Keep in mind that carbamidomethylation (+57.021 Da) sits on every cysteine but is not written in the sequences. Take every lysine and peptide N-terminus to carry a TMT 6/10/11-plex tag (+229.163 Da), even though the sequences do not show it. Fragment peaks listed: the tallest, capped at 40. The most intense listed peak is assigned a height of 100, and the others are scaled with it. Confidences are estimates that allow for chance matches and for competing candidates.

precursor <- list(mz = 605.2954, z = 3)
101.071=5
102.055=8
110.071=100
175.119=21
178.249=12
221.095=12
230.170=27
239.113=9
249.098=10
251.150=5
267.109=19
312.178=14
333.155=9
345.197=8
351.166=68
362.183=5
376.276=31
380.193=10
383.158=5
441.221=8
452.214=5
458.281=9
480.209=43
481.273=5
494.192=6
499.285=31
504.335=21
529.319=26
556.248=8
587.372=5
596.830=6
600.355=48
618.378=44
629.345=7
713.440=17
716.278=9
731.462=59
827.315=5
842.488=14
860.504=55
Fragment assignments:
- H immonium, 110.07
- b4, 600.36
- cleaved tag, 230.17
- b3, 529.32
- y1, 175.12
- b5, 713.44
- y2, 312.18
- b6, 842.49
- b2, 458.28
- y5, 716.28
- E immonium, 102.06
- y3, 441.22
- y4, 556.25
- b1, 345.20
- Q immonium, 101.07
- y6-NH3, 827.32
Peptide candidates:
1. DLAALEQQCDEHR (almost certain, 99%)
Modified residues: only the fixed ones; Formula: C71[13C]4H121N22[15N]O27S; Mass error: +0.9 ppm; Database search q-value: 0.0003; Source protein: Glucocorticoid modulatory element-binding protein 2 (GMEB2, Q9UKD1); Species: Homo sapiens; Order not shown by the fragments: none

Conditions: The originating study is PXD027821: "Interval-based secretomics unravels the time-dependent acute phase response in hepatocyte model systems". Derived from Homo sapiens. Recorded for this sample: material: secretome (cell culture supernatant). For digestion, trypsin was used. MS/MS acquired on Q Exactive.